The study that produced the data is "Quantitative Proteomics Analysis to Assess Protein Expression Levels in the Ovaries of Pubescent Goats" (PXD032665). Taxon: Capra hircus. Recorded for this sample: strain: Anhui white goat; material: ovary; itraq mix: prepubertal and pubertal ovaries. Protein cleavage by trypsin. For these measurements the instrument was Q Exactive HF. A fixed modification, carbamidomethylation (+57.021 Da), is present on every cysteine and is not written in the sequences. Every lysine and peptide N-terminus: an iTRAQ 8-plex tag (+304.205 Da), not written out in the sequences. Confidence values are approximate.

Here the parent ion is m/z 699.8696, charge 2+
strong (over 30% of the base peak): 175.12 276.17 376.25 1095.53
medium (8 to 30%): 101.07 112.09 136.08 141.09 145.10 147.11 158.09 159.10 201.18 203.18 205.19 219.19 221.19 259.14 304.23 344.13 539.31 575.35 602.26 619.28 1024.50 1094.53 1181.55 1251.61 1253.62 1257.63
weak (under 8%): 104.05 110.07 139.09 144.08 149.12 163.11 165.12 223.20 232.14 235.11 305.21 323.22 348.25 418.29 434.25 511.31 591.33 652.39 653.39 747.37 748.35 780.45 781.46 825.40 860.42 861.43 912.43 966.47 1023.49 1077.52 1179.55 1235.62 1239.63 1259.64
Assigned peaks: 175.12 [y1]; 276.17 [y2]; 619.28 [y5]; 860.42 [y7]; 1023.49 [y8]; 376.25 [b1]; 539.31 [b2]; 652.39 [b3]; 780.45 [b4]; 158.09 [y1-NH3]; 259.14 [y2-NH3]; 602.26 [y5-NH3]; 348.25 [a1]; 511.31 [a2]; 344.13 [int. PMD]; 101.07 [Imm-Q]; 104.05 [Imm-M]; 112.09 [Imm-R-NH3]; 136.08 [Imm-Y]; 305.21 [cleaved tag]
Plausible peptides: {"AYLQPMDTR": "near certain, 98%"}
Mods: only the fixed ones; Elemental formula: C54[13C]7H99N16[15N]O18S; Calculated mass: 1397.7280 Da; Explained intensity: 41%; Cleavages seen: 6 of 8; Organism: Capra hircus; Residues the ladder does not order: P5-D7